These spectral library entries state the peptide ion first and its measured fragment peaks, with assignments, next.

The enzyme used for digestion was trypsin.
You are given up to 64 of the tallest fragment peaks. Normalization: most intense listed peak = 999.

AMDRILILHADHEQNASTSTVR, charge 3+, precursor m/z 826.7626
255.11 236
324.14 165
382.14 138 DHE internal
440.21 142
453.18 155
457.19 204 b4-NH3
457.20 198
462.27 309 y4
474.21 243 b4
525.26 148
532.31 391 b9++
535.82 150
542.28 200
552.33 172
563.32 258 y5
570.28 217 b5-NH3
590.41 146
596.81 148
597.30 234
615.30 724 y11++
620.30 138
625.34 135 b11++
625.85 305
650.34 432 y6
672.39 239 a6
672.81 185 y12++
679.87 292
680.38 159
683.36 226 b6-NH3
694.87 146
695.28 180
700.38 443 b6
703.38 172 y7-H2O
721.39 363 y7
722.38 357
758.40 202 b13++
785.49 430
813.47 950 b7
820.75 232 precursor-H2O+++
821.42 230
822.44 138
822.93 187
835.43 580 y8
879.95 234
898.55 327 a8
899.57 735
909.53 142 b8-NH3
914.97 144 b16++
926.55 930 b8
947.46 297
947.50 168
963.49 999 y9
1035.62 239 a9
1063.62 191 b9
1064.61 269
1075.52 301
1092.54 769 y10
1094.55 281
1106.67 161
1143.85 140
1229.59 172 y11
1249.67 361 b11
1250.69 230
1415.65 159 y13
P(correct): 99%

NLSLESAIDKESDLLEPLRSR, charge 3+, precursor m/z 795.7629
226.12 268
228.14 226 b2
238.22 196
255.08 215
280.13 185
297.16 701 b3-H2O
311.20 241
314.10 222
315.17 185 b3
316.16 294
324.19 170
355.16 238
383.19 222
400.17 170
420.26 207
470.23 207
473.29 441
488.25 189
492.81 370
495.36 173
523.88 177
539.77 173
540.27 279 b5-NH3
549.82 189 y9++
569.36 264
573.29 256
578.32 200
587.41 241
590.34 211
601.34 196
611.37 999 y5-NH3
628.39 803 y5
643.32 170
657.86 249 y11++
670.31 181
688.32 177
701.91 211
712.90 222 y12-H2O++
721.91 381 y12++
722.41 599 y12++ isotope
730.65 170
735.08 200
758.43 196
775.43 245
779.42 754 y13++
843.55 189
870.51 185 y7
871.48 181 y15++
915.01 309 y16++
941.59 245
961.50 234
980.02 441
981.53 177
983.60 773 y8
1036.05 207 y18++
1037.07 226
1071.08 196 y19-NH3++
1071.56 271 b10
1079.58 268 y19++
1080.08 543 y19++ isotope
1081.61 211 y9-NH3
1098.64 230 y9
1141.61 200
1168.64 373 y10-NH3
P(correct): 99%

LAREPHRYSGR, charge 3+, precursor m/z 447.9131
235.12 274
245.18 231
259.13 446
272.17 252
275.15 188
284.17 247 b5++
286.09 269
289.15 166
294.17 220
319.17 317 y3
319.23 177
329.19 177
330.20 295
338.16 183
339.20 279
341.15 166
341.23 419 b3
359.24 311
365.20 161
372.21 215
385.18 166
418.21 161
422.20 311
422.26 258
427.72 220 y7-H2O++
428.21 188 y7-NH3++
428.23 457
434.72 177
437.23 269
440.21 193
442.28 301 a4
468.78 322
470.27 376 b4
471.27 172
471.29 231
471.74 231
482.24 999 y4
485.22 166
491.27 210
514.23 166
536.28 183
553.28 172
553.77 252
557.24 193
559.27 193
562.28 285
567.25 204
567.33 687 b5
587.10 166
596.32 172
604.30 188
605.81 188 y10-H2O++
606.31 387 y10-NH3++
615.33 166
621.32 714 y5-NH3
660.39 166
676.40 166
716.36 161
758.39 199
812.42 177
855.45 376
856.43 231
874.40 188
985.46 392
P(correct): 95%